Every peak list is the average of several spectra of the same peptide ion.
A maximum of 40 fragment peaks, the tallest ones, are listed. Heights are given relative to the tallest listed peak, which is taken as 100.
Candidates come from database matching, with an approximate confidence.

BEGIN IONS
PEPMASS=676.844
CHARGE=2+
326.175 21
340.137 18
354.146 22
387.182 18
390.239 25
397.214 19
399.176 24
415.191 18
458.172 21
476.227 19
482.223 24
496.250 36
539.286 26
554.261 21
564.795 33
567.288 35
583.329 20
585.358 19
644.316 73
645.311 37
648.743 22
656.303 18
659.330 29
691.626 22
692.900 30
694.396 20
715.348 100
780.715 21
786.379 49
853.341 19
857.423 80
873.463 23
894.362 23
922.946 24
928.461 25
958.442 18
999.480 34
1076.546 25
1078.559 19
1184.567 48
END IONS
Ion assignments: 715.348: y7; 857.423: y9; 644.316: y6; 786.379: y8; 1184.567: y14; 645.311: y6 M+1; 496.250: b7; 567.288: b8; 999.480: y11; 539.286: a8; 928.461: y10; 476.227: y4; 387.182: y3-H2O
Top hit: PAGGAAAAAAPAAEEK
Match probability: 99%
PTMs: none
Share of listed intensity explained: 49%
Bond coverage: 8 of 15
Order taken from the database: P1-A2, G3-A5, P11-A12, A13-K16

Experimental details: The sample was obtained from Zea mays. The data were collected using CID fragmentation.